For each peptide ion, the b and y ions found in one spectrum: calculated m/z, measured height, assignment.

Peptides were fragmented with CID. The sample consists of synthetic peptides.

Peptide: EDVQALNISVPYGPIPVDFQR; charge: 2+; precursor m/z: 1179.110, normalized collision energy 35
'344.145' '1' <b_3>
'450.246' '1' <y_3>
'472.204' '1' <b_4>
'543.241' '1' <b_5>
'565.273' '2' <y_4>
'596.311' '1' <y_10++>
'644.838' '1' <y_11++>
'656.325' '2' <b_6>
'664.341' '1' <y_5>
'694.372' '1' <y_12++>
'737.888' '1' <y_13++>
'761.394' '12' <y_6>
'770.368' '2' <b_7>
'794.430' '1' <y_14++>
'851.452' '1' <y_15++>
'874.478' '1' <y_7>
'883.452' '11' <b_8>
'943.512' '1' <y_17++>
'970.484' '2' <b_9>
'971.531' '2' <y_8>
'1007.541' '1' <y_18++>
'1028.552' '9' <y_9>
'1069.552' '17' <b_10>
'1114.589' '1' <y_20++>
'1166.605' '1' <b_11>
'1191.616' '1' <y_10>
'1288.668' '100' <y_11>
'1329.668' '2' <b_12>
'1387.737' '5' <y_12>
'1474.769' '16' <y_13>
'1587.853' '3' <y_14>
'1596.827' '4' <b_15>
'1701.896' '5' <y_15>
'1792.948' '1' <b_17>
'1814.980' '1' <y_16>
'1886.017' '1' <y_17>

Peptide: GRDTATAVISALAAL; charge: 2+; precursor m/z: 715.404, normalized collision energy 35
'203.139' '1' <y_2>
'214.130' '1' <b_2>
'274.176' '2' <y_3>
'329.157' '1' <b_3>
'337.167' '1' <b_7++>
'386.701' '1' <b_8++>
'387.260' '3' <y_4>
'430.204' '1' <b_4>
'443.243' '1' <b_9++>
'458.297' '2' <y_5>
'486.759' '1' <b_10++>
'501.242' '3' <b_5>
'522.278' '8' <b_11++>
'545.329' '10' <y_6>
'578.820' '15' <b_12++>
'602.289' '5' <b_6>
'614.338' '67' <b_13++>
'649.857' '100' <b_14++>
'658.413' '16' <y_7>
'673.326' '7' <b_7>
'686.893' '6' <y_14++>
'757.482' '3' <y_8>
'772.395' '21' <b_8>
'828.519' '1' <y_9>
'885.479' '29' <b_9>
'929.567' '1' <y_10>
'972.511' '6' <b_10>
'1000.604' '1' <y_11>
'1043.548' '12' <b_11>
'1101.651' '1' <y_12>
'1156.632' '13' <b_12>
'1216.678' '1' <y_13>
'1227.669' '5' <b_13>
'1298.706' '1' <b_14>

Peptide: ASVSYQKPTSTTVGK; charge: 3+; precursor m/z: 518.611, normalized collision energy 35
'147.113' '1' <y_1>
'159.076' '4' <b_2>
'204.134' '1' <y_2>
'253.153' '1' <y_5++>
'258.145' '3' <b_3>
'296.669' '1' <y_6++>
'303.203' '1' <y_3>
'345.177' '7' <b_4>
'347.193' '1' <y_7++>
'382.701' '2' <b_7++>
'404.250' '1' <y_4>
'431.227' '1' <b_8++>
'459.766' '1' <y_9++>
'481.751' '1' <b_9++>
'505.298' '2' <y_5>
'508.240' '2' <b_5>
'525.267' '1' <b_10++>
'592.330' '3' <y_6>
'605.327' '27' <y_11++>
'626.314' '1' <b_12++>
'636.299' '3' <b_6>
'648.843' '100' <y_12++>
'675.849' '1' <b_13++>
'693.378' '2' <y_7>
'698.378' '56' <y_13++>
'704.359' '1' <b_14++>
'741.894' '15' <y_14++>
'764.394' '3' <b_7>
'790.430' '13' <y_8>
'918.525' '1' <y_9>
'962.494' '1' <b_9>
'1046.584' '1' <y_10>
'1049.526' '1' <b_10>
'1150.574' '1' <b_11>
'1209.647' '1' <y_11>

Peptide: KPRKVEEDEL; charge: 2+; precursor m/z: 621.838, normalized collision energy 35
'226.155' '4' <b_2>
'305.213' '1' <b_5++>
'376.171' '2' <y_3>
'382.256' '4' <b_3>
'434.256' '15' <b_7++>
'491.769' '100' <b_8++>
'505.214' '4' <y_4>
'510.351' '8' <b_4>
'556.291' '90' <b_9++>
'557.791' '9' <y_9++>
'609.419' '23' <b_5>
'634.257' '2' <y_5>
'733.325' '1' <y_6>
'738.462' '18' <b_6>
'861.420' '5' <y_7>
'867.505' '25' <b_7>
'982.532' '14' <b_8>
'1017.521' '8' <y_8>
'1114.574' '9' <y_9>

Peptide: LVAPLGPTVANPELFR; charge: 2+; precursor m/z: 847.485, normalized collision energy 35
'284.197' '1' <b_3>
'322.187' '1' <y_2>
'381.250' '1' <b_4>
'435.271' '1' <y_3>
'473.261' '1' <y_8++>
'494.334' '1' <b_5>
'551.355' '6' <b_6>
'564.314' '1' <y_4>
'572.311' '1' <y_10++>
'600.822' '3' <y_11++>
'648.408' '1' <b_7>
'657.364' '1' <y_12++>
'661.367' '6' <y_5>
'705.891' '100' <y_13++>
'741.409' '37' <y_14++>
'749.456' '1' <b_8>
'775.410' '4' <y_6>
'790.943' '2' <y_15++>
'919.561' '2' <b_10>
'945.515' '1' <y_8>
'1033.604' '3' <b_11>
'1046.563' '1' <y_9>
'1130.657' '1' <b_12>
'1143.616' '17' <y_10>
'1200.637' '8' <y_11>
'1259.699' '1' <b_13>
'1313.721' '1' <y_12>
'1372.783' '1' <b_14>
'1410.774' '3' <y_13>
'1481.811' '1' <y_14>
'1519.852' '1' <b_15>

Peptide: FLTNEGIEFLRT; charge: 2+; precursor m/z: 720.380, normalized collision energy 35
'261.160' '11' <b_2>
'276.167' '30' <y_2>
'362.207' '8' <b_3>
'389.251' '23' <y_3>
'418.237' '1' <y_7++>
'476.250' '4' <b_4>
'482.759' '1' <y_8++>
'536.319' '57' <y_4>
'539.780' '1' <y_9++>
'590.304' '33' <y_10++>
'605.293' '29' <b_5>
'646.846' '13' <y_11++>
'660.851' '100' <b_11++>
'662.314' '5' <b_6>
'665.362' '93' <y_5>
'775.398' '14' <b_7>
'778.446' '18' <y_6>
'835.467' '92' <y_7>
'904.441' '11' <b_8>
'964.510' '23' <y_8>
'1051.510' '6' <b_9>
'1078.553' '24' <y_9>
'1164.594' '15' <b_10>
'1179.600' '51' <y_10>
'1292.684' '1' <y_11>
'1320.695' '1' <b_11>

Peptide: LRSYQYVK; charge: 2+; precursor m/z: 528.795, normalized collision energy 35
'246.181' '13' <y_2>
'260.648' '1' <b_4++>
'269.155' '1' <y_4++>
'270.192' '4' <b_2>
'324.677' '5' <b_5++>
'350.687' '2' <y_5++>
'357.224' '2' <b_3>
'394.203' '1' <y_6++>
'406.208' '11' <b_6++>
'409.245' '12' <y_3>
'455.743' '3' <b_7++>
'472.253' '3' <y_7++>
'520.288' '23' <b_4>
'537.303' '3' <y_4>
'648.346' '47' <b_5>
'700.366' '2' <y_5>
'787.398' '17' <y_6>
'811.410' '89' <b_6>
'910.478' '100' <b_7>
'943.500' '1' <y_7>

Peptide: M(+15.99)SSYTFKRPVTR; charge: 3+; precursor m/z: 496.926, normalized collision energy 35
'175.119' '2' <y_1>
'188.121' '1' <y_3++>
'235.075' '11' <b_2>
'236.648' '2' <y_4++>
'276.167' '1' <y_2>
'314.698' '6' <y_5++>
'322.107' '2' <b_3>
'375.235' '1' <y_3>
'378.746' '2' <y_6++>
'431.194' '6' <b_7++>
'452.280' '12' <y_7++>
'472.288' '15' <y_4>
'485.170' '59' <b_4>
'502.804' '14' <y_8++>
'509.245' '5' <b_8++>
'584.335' '49' <y_9++>
'586.218' '1' <b_5>
'627.851' '100' <y_10++>
'628.389' '100' <y_5>
'657.829' '2' <b_11++>
'671.367' '30' <y_11++>
'733.286' '1' <b_6>
'756.484' '1' <y_6>
'861.381' '1' <b_7>
'903.552' '1' <y_7>
'1017.482' '1' <b_8>
'1167.663' '1' <y_9>

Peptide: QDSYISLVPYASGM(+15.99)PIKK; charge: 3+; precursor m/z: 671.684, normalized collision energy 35
'243.176' '1' <y_4++>
'244.093' '2' <b_2>
'275.208' '1' <y_2>
'331.125' '1' <b_3>
'345.204' '1' <y_6++>
'388.720' '1' <y_7++>
'424.239' '2' <y_8++>
'485.345' '2' <y_4>
'494.188' '1' <b_4>
'505.771' '1' <y_9++>
'554.297' '44' <y_10++>
'603.831' '11' <y_11++>
'607.272' '2' <b_5>
'632.380' '1' <y_5>
'660.373' '33' <y_12++>
'689.401' '2' <y_6>
'694.304' '1' <b_6>
'703.889' '100' <y_13++>
'760.431' '52' <y_14++>
'776.433' '5' <y_7>
'807.388' '2' <b_7>
'841.963' '9' <y_15++>
'847.471' '3' <y_8>
'885.479' '23' <y_16++>
'906.457' '2' <b_8>
'933.969' '2' <b_17++>
'942.992' '4' <y_17++>
'1003.509' '1' <b_9>
'1010.534' '2' <y_9>
'1107.587' '16' <y_10>
'1206.655' '1' <y_11>
'1381.663' '1' <b_13>
'1406.771' '1' <y_13>
'1738.836' '1' <b_16>

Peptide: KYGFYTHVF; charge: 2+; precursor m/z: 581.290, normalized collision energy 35
'166.086' '1' <y_1>
'252.134' '1' <y_4++>
'265.155' '8' <y_2>
'292.166' '3' <b_2>
'349.187' '1' <b_3>
'402.214' '4' <y_3>
'435.711' '15' <y_7++>
'449.216' '76' <b_7++>
'496.255' '3' <b_4>
'498.751' '100' <b_8++>
'503.261' '3' <y_4>
'517.243' '1' <y_8++>
'659.319' '3' <b_5>
'666.325' '5' <y_5>
'760.366' '6' <b_6>
'813.393' '1' <y_6>
'870.414' '14' <y_7>
'897.425' '38' <b_7>
'996.494' '2' <b_8>
'1033.478' '22' <y_8>

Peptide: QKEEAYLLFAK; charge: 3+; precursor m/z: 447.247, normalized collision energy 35
'129.084' '1' <b_2++>
'147.113' '3' <y_1>
'183.113' '3' <y_3++>
'218.150' '3' <y_2>
'239.655' '10' <y_4++>
'257.161' '1' <b_2>
'258.127' '1' <b_4++>
'293.645' '10' <b_5++>
'296.197' '23' <y_5++>
'365.218' '39' <y_3>
'375.177' '31' <b_6++>
'377.729' '35' <y_6++>
'386.203' '2' <b_3>
'413.247' '5' <y_7++>
'431.719' '31' <b_7++>
'477.768' '1' <y_8++>
'478.302' '100' <y_4>
'488.261' '12' <b_8++>
'515.246' '2' <b_4>
'542.290' '1' <y_9++>
'561.795' '3' <b_9++>
'586.283' '11' <b_5>
'591.386' '66' <y_5>
'597.314' '4' <b_10++>
'606.337' '6' <y_10++>
'749.346' '14' <b_6>
'754.450' '17' <y_6>
'825.487' '1' <y_7>
'862.430' '6' <b_7>
'975.515' '1' <b_8>
'1083.572' '1' <y_9>

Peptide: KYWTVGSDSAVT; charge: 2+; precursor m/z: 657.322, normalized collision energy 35
'219.134' '8' <y_2>
'290.171' '1' <y_3>
'292.166' '3' <b_2>
'368.195' '1' <b_6++>
'377.203' '1' <y_4>
'469.224' '1' <b_8++>
'478.245' '25' <b_3>
'492.230' '2' <y_5>
'512.740' '1' <b_9++>
'548.259' '24' <b_10++>
'579.262' '29' <y_6>
'579.293' '29' <b_4>
'597.793' '100' <b_11++>
'636.284' '47' <y_7>
'678.361' '60' <b_5>
'735.352' '21' <y_8>
'735.382' '21' <b_6>
'822.414' '8' <b_7>
'836.400' '22' <y_9>
'937.441' '6' <b_8>
'1022.479' '5' <y_10>
'1024.473' '4' <b_9>
'1095.510' '57' <b_10>
'1185.542' '1' <y_11>
'1194.579' '24' <b_11>

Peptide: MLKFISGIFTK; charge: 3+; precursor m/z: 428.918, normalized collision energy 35
'124.584' '1' <y_2++>
'147.113' '1' <y_1>
'187.117' '1' <b_3++>
'198.118' '1' <y_3++>
'245.132' '8' <b_2>
'248.160' '2' <y_2>
'254.660' '2' <y_4++>
'260.651' '1' <b_4++>
'283.171' '2' <y_5++>
'317.193' '6' <b_5++>
'326.687' '19' <y_6++>
'360.709' '9' <b_6++>
'373.227' '2' <b_3>
'383.229' '2' <y_7++>
'389.220' '2' <b_7++>
'395.229' '24' <y_3>
'445.762' '2' <b_8++>
'456.763' '1' <y_8++>
'508.313' '5' <y_4>
'519.296' '1' <b_9++>
'520.811' '64' <y_9++>
'565.334' '23' <y_5>
'569.820' '1' <b_10++>
'577.353' '100' <y_10++>
'633.379' '10' <b_5>
'652.366' '25' <y_6>
'720.411' '3' <b_6>
'765.451' '1' <y_7>
'777.433' '5' <b_7>
'890.517' '1' <b_8>
'912.519' '4' <y_8>
'1037.585' '1' <b_9>

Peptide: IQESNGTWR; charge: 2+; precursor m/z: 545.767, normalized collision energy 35
'175.119' '4' <y_1>
'242.150' '26' <b_2>
'260.137' '2' <y_4++>
'317.159' '2' <y_5++>
'360.675' '1' <y_6++>
'361.198' '10' <y_2>
'371.193' '30' <b_3>
'425.196' '1' <y_7++>
'458.225' '11' <b_4>
'462.246' '7' <y_3>
'489.225' '15' <y_8++>
'519.267' '14' <y_4>
'572.267' '4' <b_5>
'629.289' '1' <b_6>
'633.310' '10' <y_5>
'720.342' '25' <y_6>
'730.337' '3' <b_7>
'849.385' '100' <y_7>
'916.416' '3' <b_8>
'977.444' '2' <y_8>